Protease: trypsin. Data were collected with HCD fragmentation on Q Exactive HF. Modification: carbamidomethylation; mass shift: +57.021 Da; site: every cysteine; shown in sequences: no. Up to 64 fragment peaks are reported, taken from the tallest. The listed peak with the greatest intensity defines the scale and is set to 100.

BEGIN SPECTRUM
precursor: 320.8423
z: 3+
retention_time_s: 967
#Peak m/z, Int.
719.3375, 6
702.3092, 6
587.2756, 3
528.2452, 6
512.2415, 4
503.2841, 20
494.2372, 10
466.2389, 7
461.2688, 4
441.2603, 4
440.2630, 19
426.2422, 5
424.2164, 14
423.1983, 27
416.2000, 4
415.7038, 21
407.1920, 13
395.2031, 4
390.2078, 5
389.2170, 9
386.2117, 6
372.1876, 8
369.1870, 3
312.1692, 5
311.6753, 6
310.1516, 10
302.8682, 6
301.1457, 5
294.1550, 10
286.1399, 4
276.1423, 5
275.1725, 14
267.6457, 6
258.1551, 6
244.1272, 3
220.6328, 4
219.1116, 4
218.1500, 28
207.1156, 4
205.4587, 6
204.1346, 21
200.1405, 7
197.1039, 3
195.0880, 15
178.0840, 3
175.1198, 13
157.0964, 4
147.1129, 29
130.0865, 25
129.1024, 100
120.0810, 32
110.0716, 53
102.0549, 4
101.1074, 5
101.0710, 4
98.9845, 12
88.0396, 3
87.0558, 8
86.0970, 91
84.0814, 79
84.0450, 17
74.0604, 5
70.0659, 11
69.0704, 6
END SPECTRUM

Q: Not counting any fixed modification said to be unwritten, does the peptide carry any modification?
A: The answer is no.

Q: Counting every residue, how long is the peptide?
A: A total of 9 residues.

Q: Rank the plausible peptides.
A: IKDSQNAGK
Confidence: 99%

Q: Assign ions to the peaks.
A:
y1-H2O	129.1024
L/I immonium	86.0970
K-NH3 immonium	84.0814
y1	147.1129
y1-NH3	130.0865
y2	204.1346
y8-NH3 2+	415.7038
Q-NH3 immonium	84.0450
y8 2+	424.2164
y3	275.1725
y4	389.2170
N immonium	87.0558
y4-NH3	372.1876
y7	719.3375
y7-NH3	702.3092
b4-H2O	426.2422
K immonium	101.1074
y1 2+	74.0604
Q immonium	101.0710
y6-NH3	587.2756
D immonium	88.0396

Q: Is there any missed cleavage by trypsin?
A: Number missed: 1, directly after K2.

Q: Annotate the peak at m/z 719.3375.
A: The peak at m/z 719.3375 is assigned to y7, which represents the last 7 residues (DSQNAGK), charge 1+.

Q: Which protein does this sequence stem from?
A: DNA-directed RNA polymerase III subunit RPC6 (POLR3F, Q9H1D9), residues 76 to 84.

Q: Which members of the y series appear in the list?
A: y1, y2, y3, y4, y7 and y8.